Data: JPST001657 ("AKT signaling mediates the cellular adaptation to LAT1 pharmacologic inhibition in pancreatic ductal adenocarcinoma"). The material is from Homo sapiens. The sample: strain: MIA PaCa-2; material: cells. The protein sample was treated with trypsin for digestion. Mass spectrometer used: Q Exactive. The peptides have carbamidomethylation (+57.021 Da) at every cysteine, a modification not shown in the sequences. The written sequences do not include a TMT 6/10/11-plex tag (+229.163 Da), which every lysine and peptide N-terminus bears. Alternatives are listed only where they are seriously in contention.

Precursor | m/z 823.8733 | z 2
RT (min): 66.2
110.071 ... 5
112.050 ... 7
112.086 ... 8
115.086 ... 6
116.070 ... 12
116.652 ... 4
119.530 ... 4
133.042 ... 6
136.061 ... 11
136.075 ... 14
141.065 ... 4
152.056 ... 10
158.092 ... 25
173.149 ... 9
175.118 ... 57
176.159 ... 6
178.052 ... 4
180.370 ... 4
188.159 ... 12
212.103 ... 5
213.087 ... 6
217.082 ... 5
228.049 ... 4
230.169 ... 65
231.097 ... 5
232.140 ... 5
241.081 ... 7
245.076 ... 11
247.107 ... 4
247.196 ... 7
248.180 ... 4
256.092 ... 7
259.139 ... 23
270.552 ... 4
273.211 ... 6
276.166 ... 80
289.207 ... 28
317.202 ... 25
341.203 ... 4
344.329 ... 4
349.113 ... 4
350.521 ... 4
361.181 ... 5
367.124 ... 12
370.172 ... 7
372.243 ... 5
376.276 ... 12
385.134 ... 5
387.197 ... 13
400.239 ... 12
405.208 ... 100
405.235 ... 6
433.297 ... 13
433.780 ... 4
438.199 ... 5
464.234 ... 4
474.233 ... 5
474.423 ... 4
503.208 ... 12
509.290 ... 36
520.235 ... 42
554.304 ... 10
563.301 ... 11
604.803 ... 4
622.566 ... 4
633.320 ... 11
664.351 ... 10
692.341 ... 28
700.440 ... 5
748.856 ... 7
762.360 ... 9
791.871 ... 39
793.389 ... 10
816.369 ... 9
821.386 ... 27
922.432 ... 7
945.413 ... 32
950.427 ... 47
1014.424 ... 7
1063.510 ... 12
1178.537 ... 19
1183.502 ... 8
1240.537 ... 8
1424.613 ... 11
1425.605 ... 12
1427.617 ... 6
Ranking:
1. SM(ox)YEEEIN(deam)ETR [0.99]
Modified residues: oxidation on M2 and deamidation on N8
Theoretical neutral mass: 1645.7344 Da
Error: -1.4 ppm
Explained intensity: 62%
From protein: Lamin-B1 (LMNB1, P20700)
Position in protein: 210-220
Taxon: Homo sapiens
Neutral mass: 1645.732 Da
Order not fixed by the main ion series: Y3-E5
Ion assignments: 405.21 (y3); 276.17 (y2); 230.17 (whole tag); 175.12 (y1); 950.43 (b6-CH4SO); 520.24 (y4); 791.87 (precursor-CH4SO++); 289.21 (a1); 692.34 (b4-CH4SO); 821.39 (b5-CH4SO); 158.09 (y1-NH3); 317.20 (b1); 259.14 (y2-NH3); 1178.54 (b8-CH4SO); 136.08 (imm. Y); 387.20 (y3-H2O); 1063.51 (b7-CH4SO); 400.24 (b2-CH4SO); 503.21 (y4-NH3); 633.32 (y5); 563.30 (b3-CH4SO); 762.36 (y6); 112.09 (imm. R-NH3); 1183.50 (y9); 1014.42 (b6); 464.23 (b2)